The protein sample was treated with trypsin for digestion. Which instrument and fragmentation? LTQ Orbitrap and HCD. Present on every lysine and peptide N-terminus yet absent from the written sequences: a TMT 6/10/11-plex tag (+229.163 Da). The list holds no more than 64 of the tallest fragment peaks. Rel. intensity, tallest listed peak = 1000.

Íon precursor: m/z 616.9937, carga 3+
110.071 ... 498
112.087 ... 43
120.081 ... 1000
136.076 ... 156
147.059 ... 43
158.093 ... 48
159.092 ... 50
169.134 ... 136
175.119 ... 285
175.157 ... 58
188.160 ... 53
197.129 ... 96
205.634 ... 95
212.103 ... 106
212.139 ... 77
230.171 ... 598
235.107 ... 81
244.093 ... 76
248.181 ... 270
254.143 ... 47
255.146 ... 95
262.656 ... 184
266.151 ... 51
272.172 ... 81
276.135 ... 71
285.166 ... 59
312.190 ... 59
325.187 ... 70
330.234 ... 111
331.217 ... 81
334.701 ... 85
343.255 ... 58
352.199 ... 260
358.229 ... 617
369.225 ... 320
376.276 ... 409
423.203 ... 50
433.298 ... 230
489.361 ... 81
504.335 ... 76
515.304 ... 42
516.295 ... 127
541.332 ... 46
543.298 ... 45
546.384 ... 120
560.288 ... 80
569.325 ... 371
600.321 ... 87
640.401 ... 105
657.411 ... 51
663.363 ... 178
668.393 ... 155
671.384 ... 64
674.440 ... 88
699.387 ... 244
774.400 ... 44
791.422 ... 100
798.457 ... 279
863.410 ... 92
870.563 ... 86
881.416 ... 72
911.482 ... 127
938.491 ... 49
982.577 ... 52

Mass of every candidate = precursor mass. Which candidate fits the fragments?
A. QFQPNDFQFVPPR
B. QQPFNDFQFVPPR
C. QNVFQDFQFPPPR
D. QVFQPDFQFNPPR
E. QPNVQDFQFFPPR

E: QPNVQDFQFFPPR. Matched b and y ions: 5 for A, 5 for B, 4 for C, 4 for D and 11 for E.

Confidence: 0.99
What each peak is: 112.09 immonium R-NH3; 120.08 immonium F; 158.09 y1-NH3; 175.12 y1; 212.10 internal-PN; 230.17 whole tag; 244.09 internal-QD; 255.15 y2-NH3; 272.17 y2; 276.14 internal-FQ; 330.23 a1; 352.20 y3-NH3; 358.23 b1; 369.23 y3; 423.20 internal-FQF; 516.30 y4; 541.33 a3; 569.33 b3; 640.40 a4; 663.36 y5; 668.39 b4; 774.40 y6-NH3; 791.42 y6; 911.48 b6; 938.49 y7